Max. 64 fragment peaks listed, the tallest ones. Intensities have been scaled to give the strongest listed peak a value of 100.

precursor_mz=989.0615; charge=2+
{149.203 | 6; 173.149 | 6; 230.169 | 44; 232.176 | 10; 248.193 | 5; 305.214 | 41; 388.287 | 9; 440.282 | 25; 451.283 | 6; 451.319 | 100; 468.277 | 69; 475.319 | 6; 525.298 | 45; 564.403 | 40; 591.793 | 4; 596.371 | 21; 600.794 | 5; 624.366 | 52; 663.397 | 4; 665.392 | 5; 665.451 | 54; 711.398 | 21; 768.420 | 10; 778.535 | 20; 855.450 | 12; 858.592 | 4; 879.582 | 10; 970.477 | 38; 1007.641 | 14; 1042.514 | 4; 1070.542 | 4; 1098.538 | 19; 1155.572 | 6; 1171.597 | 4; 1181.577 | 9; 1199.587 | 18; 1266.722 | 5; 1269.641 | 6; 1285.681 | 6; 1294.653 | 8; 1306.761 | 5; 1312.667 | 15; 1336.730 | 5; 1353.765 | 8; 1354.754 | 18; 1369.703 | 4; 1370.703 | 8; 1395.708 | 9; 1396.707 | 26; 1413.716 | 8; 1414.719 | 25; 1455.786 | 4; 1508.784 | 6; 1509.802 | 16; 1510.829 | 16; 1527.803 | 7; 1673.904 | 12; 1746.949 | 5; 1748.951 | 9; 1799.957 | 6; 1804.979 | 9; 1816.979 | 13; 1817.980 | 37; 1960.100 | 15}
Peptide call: [TMTpro]-YGVSGSDQTLTIK[TMTpro], probability 0.99
Mods: a TMTpro tag on the N-terminus and a TMTpro tag on K13
Chemical formula: C75[13C]14H147N17[15N]4O28
Monoisotopic mass: 1976.1076 Da
Intensity explained: 64%
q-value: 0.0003
Organism: Mus musculus
Fragment ions:
{149.203 | 6 = unassigned; 173.149 | 6 = unassigned; 230.169 | 44 = unassigned; 232.176 | 10 = unassigned; 248.193 | 5 = unassigned; 305.214 | 41 = cleaved tag; 388.287 | 9 = unassigned; 440.282 | 25 = a1; 451.283 | 6 = unassigned; 451.319 | 100 = y1; 468.277 | 69 = b1; 475.319 | 6 = unassigned; 525.298 | 45 = b2; 564.403 | 40 = y2; 591.793 | 4 = unassigned; 596.371 | 21 = a3; 600.794 | 5 = unassigned; 624.366 | 52 = b3; 663.397 | 4 = unassigned; 665.392 | 5 = unassigned; 665.451 | 54 = y3; 711.398 | 21 = b4; 768.420 | 10 = b5; 778.535 | 20 = y4; 855.450 | 12 = b6; 858.592 | 4 = unassigned; 879.582 | 10 = y5; 970.477 | 38 = b7; 1007.641 | 14 = y6; 1042.514 | 4 = unassigned; 1070.542 | 4 = a8; 1098.538 | 19 = b8; 1155.572 | 6 = unassigned; 1171.597 | 4 = a9; 1181.577 | 9 = b9-H2O; 1199.587 | 18 = b9; 1266.722 | 5 = y9; 1269.641 | 6 = unassigned; 1285.681 | 6 = unassigned; 1294.653 | 8 = b10-H2O; 1306.761 | 5 = unassigned; 1312.667 | 15 = b10; 1336.730 | 5 = y10-NH3; 1353.765 | 8 = unassigned; 1354.754 | 18 = unassigned; 1369.703 | 4 = unassigned; 1370.703 | 8 = unassigned; 1395.708 | 9 = b11-H2O; 1396.707 | 26 = unassigned; 1413.716 | 8 = b11; 1414.719 | 25 = unassigned; 1455.786 | 4 = unassigned; 1508.784 | 6 = b12-H2O; 1509.802 | 16 = unassigned; 1510.829 | 16 = unassigned; 1527.803 | 7 = unassigned; 1673.904 | 12 = unassigned; 1746.949 | 5 = unassigned; 1748.951 | 9 = unassigned; 1799.957 | 6 = unassigned; 1804.979 | 9 = unassigned; 1816.979 | 13 = unassigned; 1817.980 | 37 = unassigned; 1960.100 | 15 = unassigned}

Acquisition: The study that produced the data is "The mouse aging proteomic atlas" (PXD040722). Sample organism: Mus musculus. Recorded for this sample: strain: C57BL/6J; genotype: wild type; mixed in run: ages 6, 15, 24 and 30 months. Protein digestion was performed with trypsin. Instrument for these spectra: Orbitrap Fusion Lumos.